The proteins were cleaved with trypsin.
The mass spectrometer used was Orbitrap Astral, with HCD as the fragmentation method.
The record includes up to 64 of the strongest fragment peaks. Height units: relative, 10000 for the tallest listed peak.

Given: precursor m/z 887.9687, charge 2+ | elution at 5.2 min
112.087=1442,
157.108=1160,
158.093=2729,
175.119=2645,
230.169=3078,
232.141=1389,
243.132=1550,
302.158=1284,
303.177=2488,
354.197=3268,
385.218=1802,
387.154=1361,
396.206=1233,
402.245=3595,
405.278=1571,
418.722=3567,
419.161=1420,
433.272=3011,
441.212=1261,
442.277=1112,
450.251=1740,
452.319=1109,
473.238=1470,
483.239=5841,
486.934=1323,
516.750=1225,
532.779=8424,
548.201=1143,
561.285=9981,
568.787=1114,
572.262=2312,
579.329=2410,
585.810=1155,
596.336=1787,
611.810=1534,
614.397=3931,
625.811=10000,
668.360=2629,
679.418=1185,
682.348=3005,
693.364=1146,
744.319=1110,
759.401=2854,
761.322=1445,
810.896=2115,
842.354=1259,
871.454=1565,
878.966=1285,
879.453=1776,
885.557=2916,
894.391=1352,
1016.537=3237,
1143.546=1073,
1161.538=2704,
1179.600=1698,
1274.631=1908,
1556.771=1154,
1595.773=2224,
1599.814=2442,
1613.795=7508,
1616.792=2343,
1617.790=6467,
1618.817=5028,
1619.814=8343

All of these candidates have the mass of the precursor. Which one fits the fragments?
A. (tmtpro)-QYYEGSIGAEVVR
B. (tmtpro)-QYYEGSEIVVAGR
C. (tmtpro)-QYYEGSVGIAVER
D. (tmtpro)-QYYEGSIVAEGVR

Answer: B
Compare the matched b and y ions: 6 for A, 12 for B, 6 for C and 6 for D.

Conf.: high, 99%
Labelled peaks:
175.12	y1 +R
232.14	y2 +G
303.18	y3 +A
402.25	y4 +V
614.40	y6 +IV
1016.54	y10
1179.60	y11 +Y
433.27	b1 +(tmtpro)-Q
596.34	b2 +Y
759.40	b3 +Y
1161.54	b7
1274.63	b8 +I
157.11	y1-H2O
158.09	y1-NH3
385.22	y4-NH3
405.28	a1
878.97	parent-H2O++
879.45	parent-NH3++
112.09	imm. R-NH3